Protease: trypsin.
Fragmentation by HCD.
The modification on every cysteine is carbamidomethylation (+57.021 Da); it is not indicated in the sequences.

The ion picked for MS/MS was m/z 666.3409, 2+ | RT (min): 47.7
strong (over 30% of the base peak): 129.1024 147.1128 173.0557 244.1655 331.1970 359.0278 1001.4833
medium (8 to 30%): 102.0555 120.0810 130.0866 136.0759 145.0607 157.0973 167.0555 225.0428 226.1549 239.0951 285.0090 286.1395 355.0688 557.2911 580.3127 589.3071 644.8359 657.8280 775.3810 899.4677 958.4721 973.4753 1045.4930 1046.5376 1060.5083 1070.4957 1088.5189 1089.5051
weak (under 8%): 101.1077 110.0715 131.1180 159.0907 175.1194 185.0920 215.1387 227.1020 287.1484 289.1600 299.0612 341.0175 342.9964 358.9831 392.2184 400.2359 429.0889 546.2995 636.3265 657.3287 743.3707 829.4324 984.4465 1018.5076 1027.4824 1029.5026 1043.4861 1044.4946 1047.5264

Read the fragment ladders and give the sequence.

A neutral mass of 1330.667 Da follows from the precursor at m/z 666.3409 with charge 2+.

Beginning at water plus a proton (19.018), read the y ions from the C-terminus:
y1 147.1128: +128.0950 = K
y2 244.1655: +97.0527 = P
y3 331.1970: +87.0315 = S
y5 557.2911: +226.0941 = maybe E + P; order not shown
y6 743.3707: +186.0796 = W
y7 899.4677: +156.0970 = R
y8 1046.5376: +147.0699 = F
MH+ exceeds the last y ion by 285.14, corresponding to maybe E + R, or V + W; order not shown

b-ion ladder, read starting at the N-terminus, from a single proton (1.007):
b? 173.0557: +172.0484 = maybe D + G; order not shown
b? 286.1395: +113.0838 = L/I
b? 589.3071: +303.1676 = maybe F + R; order not shown
b? 775.3810: +186.0739 = W
b? 1001.4833: +226.1023 = maybe E + P; order not shown
b? 1088.5189: +87.0356 = S
From the final b ion to the whole peptide (MH+ minus water): 225.15 = maybe K + P; order not shown

The steps fix <172.0484>LFRW<226.1023>SPK, where a mass stands for residues that they leave open. Mass does not tell L from I, so L stands for either.

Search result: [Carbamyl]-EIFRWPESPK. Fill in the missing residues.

[Carbamyl]-E weighs 172.048, for the gap of 172.0484.
PE weighs 226.095, for the gap of 226.1023.
Calculated mass 1330.667 Da; observed 1330.667 Da.

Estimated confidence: 99%
Fragment annotation: immonium K at 101.1077 | immonium E at 102.0555 | immonium F at 120.0810 | y1-H2O at 129.1024 | y1-NH3 at 130.0866 | a1 at 145.0607 | y1 at 147.1128 | int(SP-CO) at 157.0973 | immonium W at 159.0907 | b1 at 173.0557 | int(SP) at 185.0920 | y2-H2O at 226.1549 | int(PE) at 227.1020 | y2 at 244.1655 | b2 at 286.1395 | y3 at 331.1970 | y5 at 557.2911 | y9++ at 580.3127 | b4 at 589.3071 | precursor-H2O++ at 657.3287 | precursor-NH3++ at 657.8280 | y6 at 743.3707 | b5 at 775.3810 | y7 at 899.4677 | b7-NH3 at 984.4465 | b7 at 1001.4833 | y8-NH3 at 1029.5026 | y8 at 1046.5376 | b8-H2O at 1070.4957 | b8 at 1088.5189